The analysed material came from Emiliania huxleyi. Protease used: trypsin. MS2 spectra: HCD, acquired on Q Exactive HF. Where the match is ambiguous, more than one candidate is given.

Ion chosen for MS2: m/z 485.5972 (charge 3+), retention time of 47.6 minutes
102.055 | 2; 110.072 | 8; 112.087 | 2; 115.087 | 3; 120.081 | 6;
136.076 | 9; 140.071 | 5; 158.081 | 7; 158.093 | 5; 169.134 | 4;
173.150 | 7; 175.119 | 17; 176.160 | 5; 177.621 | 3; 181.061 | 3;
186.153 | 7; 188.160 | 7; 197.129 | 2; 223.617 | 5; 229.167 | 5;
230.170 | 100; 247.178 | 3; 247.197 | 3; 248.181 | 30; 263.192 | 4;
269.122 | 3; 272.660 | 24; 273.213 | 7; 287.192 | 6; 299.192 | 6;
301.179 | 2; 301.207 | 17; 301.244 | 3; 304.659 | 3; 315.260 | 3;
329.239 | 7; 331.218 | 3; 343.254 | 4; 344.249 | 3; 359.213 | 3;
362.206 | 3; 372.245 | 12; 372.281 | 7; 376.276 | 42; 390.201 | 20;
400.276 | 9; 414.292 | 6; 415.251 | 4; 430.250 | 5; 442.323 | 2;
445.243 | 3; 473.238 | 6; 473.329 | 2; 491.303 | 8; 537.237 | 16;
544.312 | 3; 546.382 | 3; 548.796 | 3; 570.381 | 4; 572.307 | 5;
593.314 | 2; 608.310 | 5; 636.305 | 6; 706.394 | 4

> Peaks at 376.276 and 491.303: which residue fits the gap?
Gap 115.027: aspartate (D), residue mass 115.027.

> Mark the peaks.
376.276 y1, 491.303 y2, 706.394 y4, 390.201 b1, 537.237 b2, 636.305 b3, 301.179 y3-H2O++, 473.238 b2-CH4SO, 572.307 b3-CH4SO, 362.206 a1, 608.310 a3, 230.170 tag ion

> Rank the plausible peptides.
{"[+229.1629]-C[+57.0215]M[+15.9949]VISQDK[+229.1629]": "very high, 99%"}

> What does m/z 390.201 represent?
m/z 390.201 is identified as b1, representing the first residue (C), charge 1+.

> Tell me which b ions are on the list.
b1, b2 and b3.

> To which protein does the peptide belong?
S1 motif domain-containing protein (EMIHUDRAFT_69198, R1B4C7), residues 253 to 260.